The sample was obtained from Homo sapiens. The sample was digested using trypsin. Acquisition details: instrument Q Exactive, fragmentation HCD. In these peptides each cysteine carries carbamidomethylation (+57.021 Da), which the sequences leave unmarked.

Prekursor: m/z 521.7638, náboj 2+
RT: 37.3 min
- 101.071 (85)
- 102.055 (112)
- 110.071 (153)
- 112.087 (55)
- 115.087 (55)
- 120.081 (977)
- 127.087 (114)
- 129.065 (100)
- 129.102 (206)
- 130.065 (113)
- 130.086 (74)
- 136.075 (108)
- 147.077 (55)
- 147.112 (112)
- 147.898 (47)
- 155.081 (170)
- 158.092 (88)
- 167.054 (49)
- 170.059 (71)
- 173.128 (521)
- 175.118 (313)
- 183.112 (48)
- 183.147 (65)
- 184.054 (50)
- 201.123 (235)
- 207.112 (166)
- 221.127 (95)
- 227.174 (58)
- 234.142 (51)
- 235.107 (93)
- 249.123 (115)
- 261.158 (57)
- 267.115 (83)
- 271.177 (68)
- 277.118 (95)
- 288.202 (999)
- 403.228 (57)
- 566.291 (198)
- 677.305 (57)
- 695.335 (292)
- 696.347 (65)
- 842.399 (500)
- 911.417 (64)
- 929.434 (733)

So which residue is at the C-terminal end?
That is arginine (R).

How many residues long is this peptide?
The peptide is 8 residues long.

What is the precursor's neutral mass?
By the relation M = (m/z − 1.00728) × 2, M is 1041.513 Da.

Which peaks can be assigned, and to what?
y1 +R = 175.118 | y2 +L = 288.202 | y3 +D = 403.228 | y4 +Y = 566.291 | y5 +E = 695.335 | y6 +F = 842.399 | y7 +S = 929.434 | b2 +IS = 201.123 | y1-NH3 = 158.092 | y2-NH3 = 271.177 | y7-H2O = 911.417 | b2-H2O = 183.112 | a2 = 173.128 | internal SF-CO = 207.112 | internal SF = 235.107 | internal FE-CO = 249.123 | internal FE = 277.118 | E immonium = 102.055 | R-NH3 immonium = 112.087 | F immonium = 120.081 | Y immonium = 136.075

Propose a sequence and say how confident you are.
ISFEYDLR, confident

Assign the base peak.
The identity of the m/z 288.202 peak is y2: the last 2 residues (LR), charge 1+.

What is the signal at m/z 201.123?
m/z 201.123 = b2; the first 2 residues (IS), charge 1+.

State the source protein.
Cell division control protein 45 homolog (CDC45, O75419), residues 270 to 277.

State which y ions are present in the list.
y1, y2, y3, y4, y5, y6 and y7.